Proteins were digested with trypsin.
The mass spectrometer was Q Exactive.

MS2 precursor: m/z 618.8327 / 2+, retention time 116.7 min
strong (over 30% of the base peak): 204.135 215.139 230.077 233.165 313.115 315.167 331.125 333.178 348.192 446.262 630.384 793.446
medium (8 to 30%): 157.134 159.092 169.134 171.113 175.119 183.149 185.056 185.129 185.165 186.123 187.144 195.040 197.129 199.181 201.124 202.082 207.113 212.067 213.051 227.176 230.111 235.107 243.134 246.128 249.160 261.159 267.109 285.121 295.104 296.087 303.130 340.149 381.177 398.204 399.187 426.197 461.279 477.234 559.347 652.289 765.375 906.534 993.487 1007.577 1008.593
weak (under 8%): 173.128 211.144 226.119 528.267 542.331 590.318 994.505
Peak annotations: 157.13: int(AL-28); 185.13: int(AL); 186.12: y2-18; 187.14: int(TL-28); 197.13: int(TL-18); 199.18: int(LI-28); 202.08: a2; 204.14: y2; 207.11: int(YA-28); 212.07: b2-18; 213.05: b2-17; 215.14: int(TL); 227.18: int(LI); 230.08: b2; 235.11: int(YA); 243.13: int(IE); 303.13: a3; 313.12: b3-18; 315.17: y3-18; 331.13: b3; 333.18: y3; 348.19: int(LYA); 426.20: b4-18; 446.26: y4; 461.28: int(LYAL); 559.35: y5; 630.38: y6; 793.45: y7; 906.53: y8; 1007.58: y9
Proposed sequence: DNTLYALIEGK (prob. 99%)
Chemical formula: C55H89N13O19
Calculated mass: 1235.6398 Da
Mass error: +9.0 ppm